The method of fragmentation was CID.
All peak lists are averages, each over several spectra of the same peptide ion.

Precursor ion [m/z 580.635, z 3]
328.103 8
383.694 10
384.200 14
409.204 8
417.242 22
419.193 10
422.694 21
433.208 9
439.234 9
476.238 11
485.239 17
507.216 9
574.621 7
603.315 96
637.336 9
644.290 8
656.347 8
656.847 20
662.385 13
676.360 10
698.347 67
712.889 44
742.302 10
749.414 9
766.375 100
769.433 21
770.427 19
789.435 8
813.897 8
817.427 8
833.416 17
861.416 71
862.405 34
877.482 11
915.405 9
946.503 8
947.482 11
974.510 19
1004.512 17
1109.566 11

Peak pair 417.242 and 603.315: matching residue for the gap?
Spacing 186.073 -> tryptophan (W), residue mass 186.079.

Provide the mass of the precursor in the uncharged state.
1738.883 Da, from (m/z − 1.00728) × 3.

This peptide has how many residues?
13 residues long.

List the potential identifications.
{"SLFHVNYLYWLER": 0.99}

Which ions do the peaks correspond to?
  383.694 y5++
  384.200 FHV internal
  417.242 y3
  422.694 b7-NH3++
  485.239 b4
  574.621 parent-H2O+++
  603.315 y4
  698.347 b6
  766.375 y5
  833.416 a7
  861.416 b7
  946.503 a8
  974.510 b8

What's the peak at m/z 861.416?
m/z 861.416, ion b7, the first 7 residues (SLFHVNY), charge 1+.